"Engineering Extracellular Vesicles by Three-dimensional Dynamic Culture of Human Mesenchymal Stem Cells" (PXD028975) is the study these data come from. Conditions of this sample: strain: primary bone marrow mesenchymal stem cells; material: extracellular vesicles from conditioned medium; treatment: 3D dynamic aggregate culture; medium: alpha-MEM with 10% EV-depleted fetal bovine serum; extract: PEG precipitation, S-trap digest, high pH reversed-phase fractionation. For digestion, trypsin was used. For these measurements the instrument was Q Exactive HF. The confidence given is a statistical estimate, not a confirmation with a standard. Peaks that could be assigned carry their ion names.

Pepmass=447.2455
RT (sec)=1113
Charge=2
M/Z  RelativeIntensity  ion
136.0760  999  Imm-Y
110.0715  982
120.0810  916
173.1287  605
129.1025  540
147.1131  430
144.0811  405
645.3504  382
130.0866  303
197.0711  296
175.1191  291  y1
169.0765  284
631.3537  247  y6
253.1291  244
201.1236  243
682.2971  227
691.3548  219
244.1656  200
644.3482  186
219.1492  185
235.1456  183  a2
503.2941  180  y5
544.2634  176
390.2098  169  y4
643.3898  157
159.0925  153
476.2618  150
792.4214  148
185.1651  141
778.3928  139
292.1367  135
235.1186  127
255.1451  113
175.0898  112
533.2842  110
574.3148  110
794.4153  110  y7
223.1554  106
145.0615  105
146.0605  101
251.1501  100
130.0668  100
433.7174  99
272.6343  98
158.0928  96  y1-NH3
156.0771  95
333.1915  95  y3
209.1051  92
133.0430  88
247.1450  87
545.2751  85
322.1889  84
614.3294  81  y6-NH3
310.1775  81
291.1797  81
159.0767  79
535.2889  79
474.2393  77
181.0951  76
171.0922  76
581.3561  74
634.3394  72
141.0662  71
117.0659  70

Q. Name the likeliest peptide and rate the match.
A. VYQLGGTR [99%]

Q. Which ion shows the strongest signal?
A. The peak at m/z 136.0760 comes from Imm-Y, that is, the immonium ion of tyrosine.

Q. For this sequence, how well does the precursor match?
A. The calculated value is m/z 447.2456, and the resulting error is -0.2 ppm.

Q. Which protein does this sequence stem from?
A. RNA polymerase-associated protein RTF1 homolog (RTF1, Q92541), residues 414 to 421.

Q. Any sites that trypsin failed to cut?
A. No missed cleavages.